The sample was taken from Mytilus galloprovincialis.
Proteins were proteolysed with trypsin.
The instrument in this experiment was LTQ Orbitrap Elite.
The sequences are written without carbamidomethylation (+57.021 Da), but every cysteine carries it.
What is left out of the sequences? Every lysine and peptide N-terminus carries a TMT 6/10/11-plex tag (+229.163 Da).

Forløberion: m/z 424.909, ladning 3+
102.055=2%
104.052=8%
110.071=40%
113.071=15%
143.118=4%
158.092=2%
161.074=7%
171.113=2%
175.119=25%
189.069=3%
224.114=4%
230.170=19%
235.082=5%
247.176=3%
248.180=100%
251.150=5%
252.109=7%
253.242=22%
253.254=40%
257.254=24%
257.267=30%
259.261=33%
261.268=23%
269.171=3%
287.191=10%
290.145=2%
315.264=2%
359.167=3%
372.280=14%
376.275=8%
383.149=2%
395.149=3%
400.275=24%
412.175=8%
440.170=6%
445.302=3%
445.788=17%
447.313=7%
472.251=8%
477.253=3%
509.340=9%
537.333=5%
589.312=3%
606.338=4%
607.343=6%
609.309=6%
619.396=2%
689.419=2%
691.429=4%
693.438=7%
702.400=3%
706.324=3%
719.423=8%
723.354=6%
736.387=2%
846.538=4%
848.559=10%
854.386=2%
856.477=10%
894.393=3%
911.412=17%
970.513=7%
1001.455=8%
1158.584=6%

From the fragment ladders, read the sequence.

In neutral form, the 3+ precursor at m/z 424.909 has a mass of 1271.705 Da.

The y ladder begins at 19.018 (water plus a proton) and is read from the C-terminus:
y1 376.275: +357.257 = K(+229.16)
y2 447.313: +71.038 = A
y3 607.343: +160.030 = C(+57.02)
y4 736.387: +129.044 = E
Between the last y ion and the whole peptide (MH+): 536.33 = an unresolved gap

The b-ion series, read from the N-terminus, with a start of 1.007 (one proton):
b1 287.191: +286.184 = G with the terminal +229.16
b2 400.275: +113.084 = L/I
b3 537.333: +137.058 = H

GLHECAK matches; calculated mass 1271.706 Da. The ladders do not distinguish L from I.

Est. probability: 0.99
Explained peaks: 376.275 y1, 447.313 y2, 607.343 y3, 736.387 y4, 287.191 b1, 400.275 b2, 537.333 b3, 269.171 b3^2, 372.280 a2, 509.340 a3, 102.055 E immonium, 110.071 H immonium, 230.170 whole tag